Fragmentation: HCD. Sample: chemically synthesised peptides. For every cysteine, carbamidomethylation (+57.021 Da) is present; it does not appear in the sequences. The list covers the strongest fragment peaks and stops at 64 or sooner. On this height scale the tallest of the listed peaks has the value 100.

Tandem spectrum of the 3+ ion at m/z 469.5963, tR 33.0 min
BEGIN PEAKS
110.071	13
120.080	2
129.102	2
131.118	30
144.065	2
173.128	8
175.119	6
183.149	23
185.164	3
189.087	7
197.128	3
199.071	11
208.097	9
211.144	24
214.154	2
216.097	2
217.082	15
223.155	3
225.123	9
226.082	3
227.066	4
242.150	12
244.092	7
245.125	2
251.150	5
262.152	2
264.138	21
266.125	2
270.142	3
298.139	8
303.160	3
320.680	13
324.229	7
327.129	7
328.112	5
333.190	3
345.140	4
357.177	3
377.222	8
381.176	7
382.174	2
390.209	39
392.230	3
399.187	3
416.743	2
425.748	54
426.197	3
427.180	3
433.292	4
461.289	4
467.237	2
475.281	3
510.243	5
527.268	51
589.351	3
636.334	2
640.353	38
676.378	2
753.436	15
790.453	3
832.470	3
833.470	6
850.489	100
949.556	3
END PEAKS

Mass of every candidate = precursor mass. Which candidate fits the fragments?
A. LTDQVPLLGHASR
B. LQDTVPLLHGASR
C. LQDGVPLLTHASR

Choose B, LQDTVPLLHGASR. b and y ion matches: 13 for A, 16 for B and 5 for C.

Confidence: very strong
Fragment matches: 110.071: imm H, 175.119: y_1, 183.149: internal PL-CO, 189.087: internal DT-CO, 197.128: internal VP, 199.071: internal DT-H2O, 211.144: internal PL, 214.154: a_2, 216.097: internal GAS, 217.082: internal DT, 223.155: internal LH-CO, 225.123: b_2-NH3, 242.150: b_2, 244.092: internal QD, 245.125: y_2-NH3, 251.150: internal LH, 262.152: y_2, 264.138: y_5++, 266.125: internal HGA, 320.680: y_6++, 324.229: internal PLL, 327.129: internal QDT-H2O, 333.190: y_3, 345.140: internal QDT, 357.177: b_3, 377.222: y_7++, 390.209: y_4, 416.743: y_8-H2O++, 425.748: y_8++, 461.289: internal PLLH, 475.281: y_9++, 510.243: y_5-NH3, 527.268: y_5, 636.334: b_6-H2O, 640.353: y_6, 753.436: y_7, 833.470: y_8-NH3, 850.489: y_8, 949.556: y_9